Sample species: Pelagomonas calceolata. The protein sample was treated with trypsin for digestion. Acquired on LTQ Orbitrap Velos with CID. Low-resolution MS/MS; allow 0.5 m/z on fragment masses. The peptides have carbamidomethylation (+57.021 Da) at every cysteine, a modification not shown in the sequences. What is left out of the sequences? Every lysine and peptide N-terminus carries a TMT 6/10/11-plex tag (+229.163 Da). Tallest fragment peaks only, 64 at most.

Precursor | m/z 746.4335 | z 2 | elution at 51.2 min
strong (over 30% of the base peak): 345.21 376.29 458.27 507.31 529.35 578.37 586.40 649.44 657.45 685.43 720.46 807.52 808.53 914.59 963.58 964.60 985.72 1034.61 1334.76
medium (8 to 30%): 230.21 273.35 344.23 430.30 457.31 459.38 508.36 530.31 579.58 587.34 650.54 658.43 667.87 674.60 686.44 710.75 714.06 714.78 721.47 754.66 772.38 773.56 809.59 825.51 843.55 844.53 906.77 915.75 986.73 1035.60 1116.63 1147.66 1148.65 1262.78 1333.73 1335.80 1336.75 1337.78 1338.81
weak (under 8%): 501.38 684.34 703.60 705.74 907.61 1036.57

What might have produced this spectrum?
DLAGVSAAAMK (0.99)

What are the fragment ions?
376.29 y1, 507.31 y2, 578.37 y3, 649.44 y4, 720.46 y5, 807.52 y6, 963.58 y8, 1034.61 y9, 1147.66 y10, 345.21 b1, 458.27 b2, 529.35 b3, 586.40 b4, 685.43 b5, 772.38 b6, 843.55 b7, 914.59 b8, 985.72 b9, 1116.63 b10, 703.60 y5-17, 825.51 b7-18, 430.30 a2, 501.38 a3, 459.38 b2 iso1, 508.36 y2 iso1, 530.31 b3 iso1, 587.34 b4 iso1, 650.54 y4 iso1, 686.44 b5 iso1, 721.47 y5 iso1, 773.56 b6 iso1, 808.53 y6 iso1, 844.53 b7 iso1, 915.75 b8 iso1, 964.60 y8 iso1, 986.73 b9 iso1, 1035.60 y9 iso1, 1148.65 y10 iso1

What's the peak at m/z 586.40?
What appears at m/z 586.40 is b4, namely the first 4 residues (DLAG), charge 1+.

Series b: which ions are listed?
b1, b2, b3, b4, b5, b6, b7, b8, b9 and b10.